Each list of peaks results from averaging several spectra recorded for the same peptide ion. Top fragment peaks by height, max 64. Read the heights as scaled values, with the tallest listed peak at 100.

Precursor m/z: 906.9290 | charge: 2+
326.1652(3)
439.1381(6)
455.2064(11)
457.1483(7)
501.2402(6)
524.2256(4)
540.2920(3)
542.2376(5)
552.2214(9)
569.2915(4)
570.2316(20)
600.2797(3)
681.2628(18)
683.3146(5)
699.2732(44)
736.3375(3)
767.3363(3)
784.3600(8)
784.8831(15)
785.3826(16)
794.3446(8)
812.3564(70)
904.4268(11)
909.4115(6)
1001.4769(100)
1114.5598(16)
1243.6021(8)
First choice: EDPDLELPPAMDALMR
Confidence: fairly confident, 90%
Formula: C77H125N19O27S2
Residues whose order the peaks leave open: E1-D2, P3-D4, P9-A10, M11-R16
Fragment matches:
  326.1652 internal-PDL
  439.1381 b4-H2O
  455.2064 internal-PDLE
  457.1483 b4
  501.2402 y9++
  542.2376 a5
  552.2214 b5-H2O
  570.2316 b5
  681.2628 b6-H2O
  699.2732 b6
  736.3375 y6
  784.3600 a7
  784.8831 y14++
  785.3826 y14++ isotope
  794.3446 b7-H2O
  812.3564 b7
  904.4268 y8
  909.4115 b8
  1001.4769 y9
  1114.5598 y10
  1243.6021 y11

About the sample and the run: This sample is of Zea mays origin. The experiment used CID for fragmentation.